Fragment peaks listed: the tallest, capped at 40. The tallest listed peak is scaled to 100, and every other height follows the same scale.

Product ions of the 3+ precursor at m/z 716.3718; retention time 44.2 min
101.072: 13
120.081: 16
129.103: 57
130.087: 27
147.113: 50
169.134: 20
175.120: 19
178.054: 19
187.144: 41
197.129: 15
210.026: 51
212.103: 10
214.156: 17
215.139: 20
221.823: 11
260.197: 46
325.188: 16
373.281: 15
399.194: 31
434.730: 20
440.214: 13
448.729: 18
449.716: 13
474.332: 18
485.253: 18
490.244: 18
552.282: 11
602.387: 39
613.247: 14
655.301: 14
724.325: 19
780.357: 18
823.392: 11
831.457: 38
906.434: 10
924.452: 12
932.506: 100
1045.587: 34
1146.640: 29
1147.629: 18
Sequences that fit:
1) [Carbamyl]-MLVDDIGDVTITNDGATILK 90%
Mass error: +5.0 ppm
Protein's organism: Homo sapiens
Precursor neutral mass: 2146.094 Da
Annotated peaks:
101.072: 13 [none]
120.081: 16 [none]
129.103: 57 [y1-H2O]
130.087: 27 [y1-NH3]
147.113: 50 [y1]
169.134: 20 [none]
175.120: 19 [none]
178.054: 19 [none]
187.144: 41 [y3²⁺]
197.129: 15 [internal TI-H2O]
210.026: 51 [none]
212.103: 10 [none]
214.156: 17 [none]
215.139: 20 [internal TI]
221.823: 11 [none]
260.197: 46 [y2]
325.188: 16 [none]
373.281: 15 [y3]
399.194: 31 [none]
434.730: 20 [none]
440.214: 13 [none]
448.729: 18 [none]
449.716: 13 [none]
474.332: 18 [y4]
485.253: 18 [none]
490.244: 18 [none]
552.282: 11 [none]
602.387: 39 [y6]
613.247: 14 [none]
655.301: 14 [none]
724.325: 19 [none]
780.357: 18 [none]
823.392: 11 [none]
831.457: 38 [y8]
906.434: 10 [none]
924.452: 12 [none]
932.506: 100 [y9]
1045.587: 34 [y10]
1146.640: 29 [y11]
1147.629: 18 [none]

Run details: The sample was prepared from Homo sapiens. Experimental condition: material: colon tissue; method: LC-MS/MS, Q Exactive HF. Enzyme used for proteolysis: trypsin. Ion dissociation was performed by HCD.